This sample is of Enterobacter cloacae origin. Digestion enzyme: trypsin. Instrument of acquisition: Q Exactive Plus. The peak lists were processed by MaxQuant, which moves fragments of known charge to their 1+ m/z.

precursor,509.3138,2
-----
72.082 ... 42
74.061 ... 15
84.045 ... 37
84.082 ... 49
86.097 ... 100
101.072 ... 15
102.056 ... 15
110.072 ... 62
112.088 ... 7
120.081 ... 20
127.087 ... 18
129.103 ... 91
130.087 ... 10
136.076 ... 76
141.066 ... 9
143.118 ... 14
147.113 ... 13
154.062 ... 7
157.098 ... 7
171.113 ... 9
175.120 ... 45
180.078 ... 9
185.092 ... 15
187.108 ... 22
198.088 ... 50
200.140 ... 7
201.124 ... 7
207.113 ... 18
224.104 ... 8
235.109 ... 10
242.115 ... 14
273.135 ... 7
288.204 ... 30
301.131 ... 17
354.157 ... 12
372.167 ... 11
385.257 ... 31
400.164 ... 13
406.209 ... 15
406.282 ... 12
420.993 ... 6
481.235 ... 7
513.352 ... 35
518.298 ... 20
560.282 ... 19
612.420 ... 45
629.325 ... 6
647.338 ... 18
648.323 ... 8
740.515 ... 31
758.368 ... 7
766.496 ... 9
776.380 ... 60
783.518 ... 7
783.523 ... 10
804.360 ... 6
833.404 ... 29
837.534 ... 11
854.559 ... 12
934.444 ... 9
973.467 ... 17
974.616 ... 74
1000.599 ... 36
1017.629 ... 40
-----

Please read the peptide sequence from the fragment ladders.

Charge 2+ and m/z 509.3138 put the neutral mass of the precursor at 1016.613 Da.

The y ladder begins at 19.018 (water plus a proton) and is read from the C-terminus:
y1 175.120: +156.102 = R
y2 288.204: +113.084 = L/I
y3 385.257: +97.053 = P
y4 513.352: +128.095 = K
y5 612.420: +99.068 = V
y6 783.518: +171.098 = K(+43.01)
y7 854.559: +71.041 = A
MH+ minus the last y ion: 163.06 = Y

b ions read from the N-terminal end; the starting point is a proton (1.007):
b2 235.109: +234.102 = a gap that may be A + Y, or F + S, or H + P (this step gives no order)
b3 406.209: +171.100 = K(+43.01)

Record: peptide YAK[Carbamyl]VKPIR, matched; mass 1016.613 Da, calculated. Telling L from I takes more than these masses.

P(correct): 0.90
Explained peaks: immonium V = 72.08; immonium K-NH3 = 84.08; immonium L/I = 86.10; immonium R-NH3 = 112.09; immonium Y = 136.08; y1 = 175.12; a2 = 207.11; b2 = 235.11; y2 = 288.20; y3 = 385.26; b3 = 406.21; y4 = 513.35; y5 = 612.42; y6-NH3 = 766.50; y6 = 783.52; y7-NH3 = 837.53; y7 = 854.56; precursor = 1017.63